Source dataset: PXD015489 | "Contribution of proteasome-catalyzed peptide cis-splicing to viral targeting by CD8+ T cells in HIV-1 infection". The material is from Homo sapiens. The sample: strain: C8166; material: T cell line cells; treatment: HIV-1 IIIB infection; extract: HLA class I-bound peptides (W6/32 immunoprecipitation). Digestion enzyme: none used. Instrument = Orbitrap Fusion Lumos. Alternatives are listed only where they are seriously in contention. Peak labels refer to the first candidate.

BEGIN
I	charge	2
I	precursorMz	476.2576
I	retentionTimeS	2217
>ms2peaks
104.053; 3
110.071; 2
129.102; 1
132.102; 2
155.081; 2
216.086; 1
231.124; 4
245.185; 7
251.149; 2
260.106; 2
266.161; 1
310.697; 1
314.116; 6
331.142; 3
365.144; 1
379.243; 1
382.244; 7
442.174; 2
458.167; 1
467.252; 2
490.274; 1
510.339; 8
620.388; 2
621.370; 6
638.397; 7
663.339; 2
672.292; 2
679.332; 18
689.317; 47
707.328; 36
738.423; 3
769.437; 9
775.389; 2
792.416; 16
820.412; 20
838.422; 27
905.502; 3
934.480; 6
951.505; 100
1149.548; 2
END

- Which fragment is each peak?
  132.10 (y1 +L) | 245.19 (y2 +L) | 382.24 (y3 +H) | 510.34 (y4 +K) | 638.40 (y5 +Q) | 769.44 (y6 +M) | 314.12 (b3 +(pyro)-QAM) | 442.17 (b4 +Q) | 707.33 (b6 +KH) | 820.41 (b7 +L) | 621.37 (y5-NH3) | 689.32 (b6-H2O) | 155.08 (a2) | 679.33 (a6) | 792.42 (a7) | 467.25 (p-H2O^2) | 951.51 (p) | 251.15 (internal-HL) | 260.11 (internal-MQ) | 266.16 (internal-KH) | 331.14 (internal-AMQ) | 379.24 (internal-KHL) | 104.05 (immonium M) | 110.07 (immonium H)

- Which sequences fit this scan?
  - (pyro)-QAMQKHLL, probability 0.99

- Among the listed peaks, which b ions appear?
  b3, b4, b6 and b7.